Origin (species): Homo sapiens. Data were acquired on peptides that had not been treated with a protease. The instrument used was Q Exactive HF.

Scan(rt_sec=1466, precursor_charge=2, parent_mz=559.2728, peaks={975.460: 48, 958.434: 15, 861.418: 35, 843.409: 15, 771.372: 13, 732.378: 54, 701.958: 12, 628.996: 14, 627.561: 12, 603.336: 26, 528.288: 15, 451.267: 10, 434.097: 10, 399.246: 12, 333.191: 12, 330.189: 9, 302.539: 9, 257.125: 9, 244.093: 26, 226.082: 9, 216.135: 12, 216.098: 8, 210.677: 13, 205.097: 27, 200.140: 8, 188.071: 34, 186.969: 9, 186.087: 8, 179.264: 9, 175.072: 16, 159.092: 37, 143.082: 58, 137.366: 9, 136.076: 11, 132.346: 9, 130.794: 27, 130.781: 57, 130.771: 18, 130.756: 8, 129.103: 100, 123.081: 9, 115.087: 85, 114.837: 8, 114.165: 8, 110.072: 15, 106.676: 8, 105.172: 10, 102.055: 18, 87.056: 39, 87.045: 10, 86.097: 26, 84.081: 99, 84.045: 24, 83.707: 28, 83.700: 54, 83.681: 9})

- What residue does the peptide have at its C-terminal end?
  W, tryptophan.

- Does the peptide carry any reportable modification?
  No, none.

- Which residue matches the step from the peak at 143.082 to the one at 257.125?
  The gap amounts to 114.043; the matching residue is asparagine (N) at residue mass 114.043.

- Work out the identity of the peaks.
  205.097 = y1 +W, 333.191 = y2 +K, 603.336 = y4 +NR, 732.378 = y5 +E, 861.418 = y6 +E, 975.460 = y7 +N, 143.082 = b2 +AA, 257.125 = b3 +N, 843.409 = y6-H2O, 958.434 = y7-NH3, 115.087 = a2, 399.246 = NRK internal, 528.288 = ENRK internal, 84.045 = Imm-E-H2O, 84.081 = Imm-K-NH3, 87.056 = Imm-N, 102.055 = Imm-E, 159.092 = Imm-W

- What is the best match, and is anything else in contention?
  AANEENRKW (confidence 0.99)

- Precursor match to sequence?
  m/z (calc) = 559.2729; error = -0.2 ppm.

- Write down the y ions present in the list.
  y1, y2, y4, y5, y6 and y7.

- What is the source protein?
  Adapter SH3BGRL (SH3BGRL, O75368), residues 40 to 48.